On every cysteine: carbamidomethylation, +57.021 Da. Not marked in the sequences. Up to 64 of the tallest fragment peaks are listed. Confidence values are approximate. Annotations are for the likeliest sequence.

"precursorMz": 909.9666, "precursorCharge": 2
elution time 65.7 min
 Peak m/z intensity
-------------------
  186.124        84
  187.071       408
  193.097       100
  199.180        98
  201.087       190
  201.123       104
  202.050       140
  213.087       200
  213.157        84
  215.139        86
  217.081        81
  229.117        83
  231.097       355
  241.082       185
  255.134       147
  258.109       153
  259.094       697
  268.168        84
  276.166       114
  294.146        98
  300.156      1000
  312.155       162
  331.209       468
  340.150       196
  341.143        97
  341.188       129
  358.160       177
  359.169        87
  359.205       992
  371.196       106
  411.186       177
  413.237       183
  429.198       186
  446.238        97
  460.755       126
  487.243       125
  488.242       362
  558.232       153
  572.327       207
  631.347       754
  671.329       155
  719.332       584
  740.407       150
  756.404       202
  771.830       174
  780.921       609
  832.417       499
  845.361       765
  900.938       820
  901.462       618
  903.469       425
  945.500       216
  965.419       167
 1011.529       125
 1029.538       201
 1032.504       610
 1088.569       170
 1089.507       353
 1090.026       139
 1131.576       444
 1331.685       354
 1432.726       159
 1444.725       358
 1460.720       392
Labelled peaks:
y3 359.205
y4 488.242
y7²⁺ 460.755
y10²⁺ 631.347
y13²⁺ 780.921
b2 259.094
b3 358.160
b4 429.198
b5 558.232
b6 671.329
b11 1331.685
b12 1460.720
y3-H2O 341.188
y6-NH3 740.407
y7-NH3 903.469
y8-NH3 1032.504
y9-NH3 1131.576
y12-NH3 1444.725
b2-H2O 241.082
b3-H2O 340.150
b4-H2O 411.186
a2 231.097
a12 1432.726
prec-NH3²⁺ 901.462
internal AE 201.087
internal EV-CO 201.123
internal EV 229.117
internal EVA 300.156
internal VAEL 413.237
Peptide candidates:
#1 EEVAELVEYLREPSR (prob. 99%)
Modified residues: none | Chemical formula: C79H127N21O28 | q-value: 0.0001 | Neutral mass: 1817.919 Da

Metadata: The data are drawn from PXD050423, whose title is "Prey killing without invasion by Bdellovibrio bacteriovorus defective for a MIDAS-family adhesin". Conditions of this sample: organism: Escherichia coli prey with Bdellovibrio bacteriovorus predator; strain: B. bacteriovorus HD100 Δbd0875 on E. coli S17-1; material: empty bdelloplasts enriched by Percoll gradient; genotype: predator deletion of bd0875 (MIDAS adhesin). Digestion: trypsin. Spectra were acquired by HCD fragmentation; the instrument was Q Exactive.